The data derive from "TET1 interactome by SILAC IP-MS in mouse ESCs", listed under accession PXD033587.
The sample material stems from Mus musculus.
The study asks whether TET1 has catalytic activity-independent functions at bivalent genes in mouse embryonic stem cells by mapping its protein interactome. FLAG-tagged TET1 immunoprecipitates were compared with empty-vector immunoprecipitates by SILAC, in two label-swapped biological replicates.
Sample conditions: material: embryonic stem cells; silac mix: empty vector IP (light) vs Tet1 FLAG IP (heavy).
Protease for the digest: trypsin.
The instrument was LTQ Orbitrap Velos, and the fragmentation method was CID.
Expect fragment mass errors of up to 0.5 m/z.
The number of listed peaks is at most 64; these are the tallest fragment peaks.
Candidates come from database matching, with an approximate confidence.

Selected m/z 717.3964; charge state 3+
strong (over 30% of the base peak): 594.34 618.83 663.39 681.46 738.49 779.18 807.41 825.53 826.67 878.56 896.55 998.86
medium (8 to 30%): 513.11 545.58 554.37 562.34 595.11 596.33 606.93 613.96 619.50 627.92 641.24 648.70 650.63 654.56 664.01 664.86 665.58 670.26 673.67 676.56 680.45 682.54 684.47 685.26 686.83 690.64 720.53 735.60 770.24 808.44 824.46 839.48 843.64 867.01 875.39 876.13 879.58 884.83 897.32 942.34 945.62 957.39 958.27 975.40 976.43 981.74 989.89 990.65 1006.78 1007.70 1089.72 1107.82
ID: AVVLHPLLYTFASGSPDNIK(+8)
ID confidence: 99%
Modifications: a heavy SILAC label on K20 | Calculated monoisotopic mass: 2149.1663 Da | Error: +0.5 ppm | Intensity explained: 53% | Cleavages seen: 10 of 19 | Protein: Pleiotropic regulator 1 (Plrg1, Q922V4) | Position in protein: 376-395 | Organism: Mus musculus | Precursor neutral mass: 2149.167 Da | Stretches of unproven order: A1-L8, P16-N18
Peak identities:
  594.34 y5
  681.46 y6
  738.49 y7
  825.53 y8
  896.55 y9
  843.64 b8
  1006.78 b9
  1107.82 b10
  554.37 b10²⁺
  663.39 b12²⁺
  735.60 b14²⁺
  779.18 b15²⁺
  942.34 b18²⁺
  998.86 b19²⁺
  878.56 y9-H2O
  1089.72 b10-H2O
  627.92 b11²⁺ or y17³⁺
  654.56 y12²⁺ or b12-H2O²⁺
  682.54 y6 isotope
  826.67 y8 isotope
  879.58 y9-H2O isotope
  1007.70 b9 isotope